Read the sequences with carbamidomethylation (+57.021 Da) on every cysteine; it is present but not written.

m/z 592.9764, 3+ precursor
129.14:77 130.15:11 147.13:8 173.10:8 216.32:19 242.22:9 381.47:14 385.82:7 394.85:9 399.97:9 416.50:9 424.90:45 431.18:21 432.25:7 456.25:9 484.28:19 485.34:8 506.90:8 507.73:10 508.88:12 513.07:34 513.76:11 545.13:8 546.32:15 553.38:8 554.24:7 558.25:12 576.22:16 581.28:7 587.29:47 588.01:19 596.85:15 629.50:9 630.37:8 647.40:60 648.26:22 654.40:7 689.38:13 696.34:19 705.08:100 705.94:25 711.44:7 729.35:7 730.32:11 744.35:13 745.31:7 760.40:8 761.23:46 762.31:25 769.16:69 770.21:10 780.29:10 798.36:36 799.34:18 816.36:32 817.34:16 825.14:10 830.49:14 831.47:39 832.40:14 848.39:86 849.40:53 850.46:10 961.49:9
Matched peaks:
- 147.13: y1 +K
- 431.18: y3 +RQ
- 216.32: y3(2+)
- 546.32: y4 +D
- 761.23: y6 +NT
- 848.39: y7 +S
- 424.90: y7(2+)
- 961.49: y8 +I
- 553.38: y10(2+) +GS
- 596.85: y11(2+) +S
- 705.08: y13(2+) +DT
- 769.16: y14(2+) +K
- 513.07: y14(3+)
- 484.28: b4
- 729.35: b7 +TSG
- 508.88: b10(2+) +SIS
- 129.14: y1-H2O
- 744.35: y6-NH3
- 654.40: b6-H2O
- 711.44: b7-H2O
- 456.25: b9-H2O(2+) or a4
- 647.40: y5 or y12(2+)
- 816.36: b8 or b15(2+)
- 587.29: precursor-H2O(3+)
- 432.25: y3 iso1
- 485.34: b4 iso1
- 745.31: y6-NH3 iso1
- 762.31: y6 iso1
- 849.40: y7 iso1
What it could be:
1) [Formyl]-VIKDTSGSISNTDRQK - favoured
Precursor neutral mass: 1775.907 Da

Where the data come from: Sample origin: Sus scrofa domesticus. The study asks which proteins in seminal plasma extracellular vesicles relate to sperm motility in boars. Eight Duroc boars were split into high and low sperm motility groups (four each), and vesicle proteomes were compared by label-free LC-MS/MS alongside whole-transcriptome sequencing. The sample: strain: Duroc; material: seminal plasma extracellular vesicles; method: nano-LC C18, Orbitrap Fusion Lumos, positive mode, data-dependent acquisition. The sample was digested using trypsin. The spectra were recorded with HCD fragmentation. Fragment m/z values are accurate only to about 0.5.